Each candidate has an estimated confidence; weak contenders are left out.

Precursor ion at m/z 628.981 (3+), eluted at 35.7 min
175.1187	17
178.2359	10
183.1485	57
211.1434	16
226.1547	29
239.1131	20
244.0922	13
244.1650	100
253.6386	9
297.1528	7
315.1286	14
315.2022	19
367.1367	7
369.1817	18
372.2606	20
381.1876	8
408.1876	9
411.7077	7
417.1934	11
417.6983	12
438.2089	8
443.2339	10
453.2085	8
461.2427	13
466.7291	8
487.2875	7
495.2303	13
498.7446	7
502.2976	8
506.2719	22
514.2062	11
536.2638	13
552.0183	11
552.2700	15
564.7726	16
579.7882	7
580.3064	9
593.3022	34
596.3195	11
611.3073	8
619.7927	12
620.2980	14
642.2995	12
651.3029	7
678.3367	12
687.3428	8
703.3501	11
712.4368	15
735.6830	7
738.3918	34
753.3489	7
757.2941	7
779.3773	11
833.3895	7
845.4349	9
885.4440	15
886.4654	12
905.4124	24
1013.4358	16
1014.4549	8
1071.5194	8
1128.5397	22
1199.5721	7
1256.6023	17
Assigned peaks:
244.1650,y2
372.2606,y3
487.2875,y4
738.3918,y7
885.4440,y8
443.2339,y8^2
1071.5194,y10
536.2638,y10^2
1128.5397,y11
564.7726,y11^2
1199.5721,y12
1256.6023,y13
678.3367,y14^2
226.1547,y2-H2O
498.7446,y9-H2O^2
619.7927,y13-H2O^2
620.2980,y13-NH3^2
611.3073,b6-H2O
244.0922,int. GGE
315.1286,int. DQA
367.1367,int. GGHD
381.1876,int. HDK
438.2089,int. GHDK
Sequences that fit:
1. SKDQAVGAGGEFGGHDKPK: 0.99
Chemical formula: C80H125N25O28 | Theoretical neutral mass: 1883.9126 Da | Bonds covered: 10 of 18 | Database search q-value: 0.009 | Protein: Vesicular inhibitory amino acid transporter (Slc32a1, O35633) | Residues: 97-115 | Organism: Mus musculus | Measured neutral mass: 1883.921 Da | Termini: one end was not made by the enzyme | Order taken from the database: S1-A5, G10-E11, G13-H15, P18-K19

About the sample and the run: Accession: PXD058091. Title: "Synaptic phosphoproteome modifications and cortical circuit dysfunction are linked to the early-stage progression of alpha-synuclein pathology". Biological source: Mus musculus. Recorded for this sample: strain: C57; material: sensorimotor cortex homogenate; treatment: alpha-synuclein preformed fibrils; time: 3 months post-injection; extract: phosphopeptide enrichment (PolyMAC). The protease here was trypsin. Fragmentation was carried out by HCD, with Orbitrap Fusion Lumos as the instrument.